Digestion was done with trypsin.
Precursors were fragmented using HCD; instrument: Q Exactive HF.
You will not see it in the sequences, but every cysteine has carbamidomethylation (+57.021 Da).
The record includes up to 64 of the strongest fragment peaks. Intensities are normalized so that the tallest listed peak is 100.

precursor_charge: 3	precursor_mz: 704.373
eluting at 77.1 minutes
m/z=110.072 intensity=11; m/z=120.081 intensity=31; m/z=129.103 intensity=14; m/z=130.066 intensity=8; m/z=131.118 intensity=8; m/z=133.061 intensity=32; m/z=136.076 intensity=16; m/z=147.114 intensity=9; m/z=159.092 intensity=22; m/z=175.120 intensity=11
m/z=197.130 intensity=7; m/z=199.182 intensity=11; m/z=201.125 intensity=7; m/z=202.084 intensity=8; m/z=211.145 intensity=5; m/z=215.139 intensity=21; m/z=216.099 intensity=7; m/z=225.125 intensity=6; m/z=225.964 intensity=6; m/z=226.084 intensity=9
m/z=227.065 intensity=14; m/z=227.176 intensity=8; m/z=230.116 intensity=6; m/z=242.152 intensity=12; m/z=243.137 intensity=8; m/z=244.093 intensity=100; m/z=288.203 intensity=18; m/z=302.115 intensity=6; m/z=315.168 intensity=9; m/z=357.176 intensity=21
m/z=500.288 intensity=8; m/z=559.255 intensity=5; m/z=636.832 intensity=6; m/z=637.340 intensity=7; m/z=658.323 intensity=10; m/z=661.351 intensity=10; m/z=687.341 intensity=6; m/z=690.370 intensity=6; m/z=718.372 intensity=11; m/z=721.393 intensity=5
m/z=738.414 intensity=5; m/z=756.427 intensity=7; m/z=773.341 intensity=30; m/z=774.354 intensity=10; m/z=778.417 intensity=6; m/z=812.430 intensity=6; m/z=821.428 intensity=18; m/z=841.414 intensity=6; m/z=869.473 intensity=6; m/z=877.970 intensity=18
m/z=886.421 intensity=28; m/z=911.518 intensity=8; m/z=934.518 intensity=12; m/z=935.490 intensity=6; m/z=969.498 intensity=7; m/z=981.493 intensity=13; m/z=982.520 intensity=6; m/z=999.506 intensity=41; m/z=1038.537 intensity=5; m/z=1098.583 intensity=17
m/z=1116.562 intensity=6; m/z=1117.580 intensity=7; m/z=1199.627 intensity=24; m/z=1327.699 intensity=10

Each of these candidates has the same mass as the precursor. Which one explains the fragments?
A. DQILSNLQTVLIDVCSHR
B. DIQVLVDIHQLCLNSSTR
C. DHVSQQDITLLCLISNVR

Answer: A
Compare the matched b and y ions: 12 for A, 3 for B and 1 for C.

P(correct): 99%
Explained peaks: H immonium at 110.072 | y1 at 175.120 | internal IL-CO at 199.182 | internal LS at 201.125 | internal SN at 202.084 | a2 at 216.099 | b2-H2O at 226.084 | b2-NH3 at 227.065 | internal IL at 227.176 | internal QT at 230.116 | internal QI at 242.152 | b2 at 244.093 | internal LSN at 315.168 | b3 at 357.176 | y5 at 658.323 | y6 at 773.341 | y14-H2O²⁺ at 812.430 | y14²⁺ at 821.428 | y15-NH3²⁺ at 869.473 | y15²⁺ at 877.970 | y7 at 886.421 | y16²⁺ at 934.518 | y8-H2O at 981.493 | y8 at 999.506 | y9 at 1098.583 | y10 at 1199.627 | y11 at 1327.699